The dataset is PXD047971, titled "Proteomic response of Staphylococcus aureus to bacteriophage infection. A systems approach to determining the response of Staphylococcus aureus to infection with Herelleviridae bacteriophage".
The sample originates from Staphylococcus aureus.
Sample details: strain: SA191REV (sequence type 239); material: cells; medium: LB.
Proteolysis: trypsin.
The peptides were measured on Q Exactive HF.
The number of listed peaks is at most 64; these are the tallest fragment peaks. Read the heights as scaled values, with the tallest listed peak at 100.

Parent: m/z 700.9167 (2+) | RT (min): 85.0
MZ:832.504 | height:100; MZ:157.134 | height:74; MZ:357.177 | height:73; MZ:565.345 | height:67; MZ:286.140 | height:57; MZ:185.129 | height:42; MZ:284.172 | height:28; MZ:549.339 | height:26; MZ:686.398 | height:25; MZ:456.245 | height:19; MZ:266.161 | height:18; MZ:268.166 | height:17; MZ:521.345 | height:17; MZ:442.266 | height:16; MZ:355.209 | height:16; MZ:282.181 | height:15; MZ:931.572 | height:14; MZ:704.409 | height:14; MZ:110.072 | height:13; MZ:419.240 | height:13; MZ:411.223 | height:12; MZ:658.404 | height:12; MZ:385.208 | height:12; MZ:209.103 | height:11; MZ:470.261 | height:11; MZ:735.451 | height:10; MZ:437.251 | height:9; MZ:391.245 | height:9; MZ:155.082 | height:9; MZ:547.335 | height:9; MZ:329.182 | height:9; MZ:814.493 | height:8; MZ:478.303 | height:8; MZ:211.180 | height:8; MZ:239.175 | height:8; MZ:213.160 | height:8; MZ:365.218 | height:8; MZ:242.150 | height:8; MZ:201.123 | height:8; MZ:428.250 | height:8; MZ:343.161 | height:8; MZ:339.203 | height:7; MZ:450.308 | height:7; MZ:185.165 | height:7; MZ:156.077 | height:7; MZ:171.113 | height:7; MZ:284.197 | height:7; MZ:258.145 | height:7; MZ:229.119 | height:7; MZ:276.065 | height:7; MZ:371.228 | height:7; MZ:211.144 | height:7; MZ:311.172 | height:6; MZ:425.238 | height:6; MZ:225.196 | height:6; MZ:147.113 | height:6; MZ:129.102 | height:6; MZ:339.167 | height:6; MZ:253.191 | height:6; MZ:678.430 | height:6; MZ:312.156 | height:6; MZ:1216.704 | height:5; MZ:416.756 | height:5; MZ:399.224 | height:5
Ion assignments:
  147.113 y1
  284.172 y2
  355.209 y3
  565.345 y5
  678.430 y6
  735.451 y7
  832.504 y8
  416.756 y8 2+
  931.572 y9
  1216.704 y12
  185.129 b2
  242.150 b3
  357.177 b4
  470.261 b5
  129.102 y1-H2O
  266.161 y2-H2O
  339.167 b4-H2O
  157.134 a2
  329.182 a4
  442.266 a5
  155.082 PG internal
  171.113 IG internal
  185.165 IV-CO internal
  201.123 DI-CO internal
  209.103 AH internal
  211.144 LP internal
  213.160 IV internal
  229.119 DI internal
  268.166 PGL internal
  282.181 PLA internal
  286.140 IGD internal
  365.218 PGLP internal
  385.208 GDIV internal
  399.224 IGDI internal
  419.240 PLAH internal
  425.238 DIVP internal
  478.303 PGLPL internal
  549.339 PGLPLA internal
  110.072 H immonium
Potential peptides:
1. AIGDIVPGLPLAHK (confidence 99%)
Elemental formula: C65H109N17O17 | Calculated monoisotopic mass: 1399.8187 Da | Precursor mass error: +0.1 ppm | Explained intensity: 76% | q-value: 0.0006 | Peptide ends: one end was not made by the enzyme